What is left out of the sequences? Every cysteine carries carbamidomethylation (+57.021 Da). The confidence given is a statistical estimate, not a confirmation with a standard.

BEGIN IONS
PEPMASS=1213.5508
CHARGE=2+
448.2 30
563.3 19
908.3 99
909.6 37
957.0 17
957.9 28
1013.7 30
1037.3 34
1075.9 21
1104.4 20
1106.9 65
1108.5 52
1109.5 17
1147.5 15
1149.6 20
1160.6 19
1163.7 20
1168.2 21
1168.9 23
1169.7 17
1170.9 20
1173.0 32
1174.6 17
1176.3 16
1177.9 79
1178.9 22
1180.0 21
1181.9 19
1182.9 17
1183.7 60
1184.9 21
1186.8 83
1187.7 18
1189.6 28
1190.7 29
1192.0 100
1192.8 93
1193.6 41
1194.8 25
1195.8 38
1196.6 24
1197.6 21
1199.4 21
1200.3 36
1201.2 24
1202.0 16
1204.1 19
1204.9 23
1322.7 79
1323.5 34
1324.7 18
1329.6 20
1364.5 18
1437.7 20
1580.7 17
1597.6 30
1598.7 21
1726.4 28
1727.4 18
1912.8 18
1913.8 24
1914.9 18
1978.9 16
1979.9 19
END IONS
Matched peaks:
448.2	y3 +LCR
563.3	y4 +D
908.3	y7 +GCK
1037.3	y8 +E
1108.5	y9 +A
1322.7	y11 +IT
1437.7	y12 +D
1597.6	y13 +C
1726.4	y14 +E
1912.8	y15 +W
957.0	y15 2+
1013.7	y16 2+ +L
1106.9	y17 2+ +W
1104.4	b8
1978.9	b16
1580.7	y13-NH3
1199.4	b9-H2O
1109.5	y9 13C
1323.5	y11 13C
1598.7	y13 13C
1727.4	y14 13C
1913.8	y15 13C
1979.9	b16 13C
Best candidate: TLWLWECDITAEGCKDLCR, probability 0.99
Molecular formula: C104H160N28O33S3; Monoisotopic mass: 2425.0865 Da; Share of listed intensity explained: 37%; Bonds covered: 12 of 18; Species: Mus musculus; Observed mass: 2425.087 Da; Residues whose order the peaks leave open: T1-L2, I9-T10, G13-K15, L17-R19

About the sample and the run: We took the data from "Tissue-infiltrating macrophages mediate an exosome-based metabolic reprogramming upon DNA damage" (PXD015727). The sample was sourced from Mus musculus. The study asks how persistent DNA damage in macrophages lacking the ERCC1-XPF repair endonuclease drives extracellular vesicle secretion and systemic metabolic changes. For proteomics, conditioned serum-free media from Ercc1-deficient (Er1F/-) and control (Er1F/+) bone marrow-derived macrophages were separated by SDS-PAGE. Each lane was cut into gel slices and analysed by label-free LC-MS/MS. Recorded for this sample: run type: fraction series; material: bone marrow-derived macrophage conditioned medium; medium: serum-free medium; time: 24 hours culture; extract: SDS-PAGE gel slices, in-gel trypsin digest. Digestion enzyme: trypsin. The measurements were made on LTQ Orbitrap. Expect fragment mass errors of up to 0.5 m/z.